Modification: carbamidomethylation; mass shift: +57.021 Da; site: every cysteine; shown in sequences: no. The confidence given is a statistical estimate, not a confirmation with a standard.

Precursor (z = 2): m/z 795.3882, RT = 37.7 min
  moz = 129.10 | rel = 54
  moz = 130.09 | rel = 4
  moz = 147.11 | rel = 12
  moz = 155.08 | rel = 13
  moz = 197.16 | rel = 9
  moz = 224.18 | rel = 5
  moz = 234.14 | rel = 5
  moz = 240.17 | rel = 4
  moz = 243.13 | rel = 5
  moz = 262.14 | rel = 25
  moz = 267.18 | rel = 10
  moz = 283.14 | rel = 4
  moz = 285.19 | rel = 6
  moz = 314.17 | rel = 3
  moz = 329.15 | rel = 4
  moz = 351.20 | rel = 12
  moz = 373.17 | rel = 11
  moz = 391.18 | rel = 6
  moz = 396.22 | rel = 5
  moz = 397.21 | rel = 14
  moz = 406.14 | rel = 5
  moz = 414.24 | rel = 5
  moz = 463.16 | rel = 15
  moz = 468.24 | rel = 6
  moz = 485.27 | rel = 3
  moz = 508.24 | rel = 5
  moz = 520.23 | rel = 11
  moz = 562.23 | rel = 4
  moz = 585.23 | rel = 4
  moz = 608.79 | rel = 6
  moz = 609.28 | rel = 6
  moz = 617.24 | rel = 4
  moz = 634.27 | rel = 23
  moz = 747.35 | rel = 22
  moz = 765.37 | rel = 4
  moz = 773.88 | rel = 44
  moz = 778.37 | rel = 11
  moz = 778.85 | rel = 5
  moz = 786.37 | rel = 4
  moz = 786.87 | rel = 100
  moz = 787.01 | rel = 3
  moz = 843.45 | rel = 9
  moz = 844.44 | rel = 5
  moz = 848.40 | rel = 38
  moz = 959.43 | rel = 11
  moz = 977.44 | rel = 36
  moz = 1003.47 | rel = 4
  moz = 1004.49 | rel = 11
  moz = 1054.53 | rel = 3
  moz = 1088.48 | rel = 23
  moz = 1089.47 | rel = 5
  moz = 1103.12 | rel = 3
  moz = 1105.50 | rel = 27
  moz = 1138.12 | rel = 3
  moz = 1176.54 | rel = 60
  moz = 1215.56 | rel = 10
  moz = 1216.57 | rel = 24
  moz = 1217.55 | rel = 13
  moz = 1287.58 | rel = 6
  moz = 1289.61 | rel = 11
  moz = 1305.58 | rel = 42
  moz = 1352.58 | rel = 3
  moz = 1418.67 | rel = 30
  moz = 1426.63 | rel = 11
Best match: [+43.0058]-KLEAQETLNEEDK
Assignment confidence: 0.99
Modified residues: carbamylation on the N-terminus | Formula: C65H108N18O28 | Backbone bonds with an ion: 12 of 12 | Observed mass: 1588.762 Da | Residues the ladder does not order: none
Matched peaks:
m/z 786.87: precursor-17(2+)
m/z 1176.54: y10
m/z 129.10: y1-18
m/z 1305.58: y11
m/z 848.40: y7
m/z 977.44: y8
m/z 1418.67: y12
m/z 1105.50: y9
m/z 262.14: y2
m/z 1088.48: y9-17
m/z 634.27: y5
m/z 747.35: y6
m/z 397.21: b3-17
m/z 147.11: y1
m/z 1426.63: b12-17
m/z 373.17: y3-18
m/z 959.43: y8-18
m/z 520.23: y4
m/z 267.18: b2-18
m/z 1287.58: y11-18
m/z 391.18: y3
m/z 285.19: b2
m/z 468.24: b4-17
m/z 396.22: b3-18
m/z 414.24: b3
m/z 243.13: int LE
m/z 329.15: int EAQ
m/z 786.37: precursor-18(2+)
m/z 130.09: y1-17
m/z 617.24: y5-17
m/z 314.17: int LEA
m/z 485.27: b4

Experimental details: Sample species: Homo sapiens. Recorded for this sample: strain: U2OS; treatment: untreated; time: 0 h; extract: His10-SUMO-2 conjugate purification (denaturing). Digestion of the proteins employed trypsin. The fragmentation method was HCD.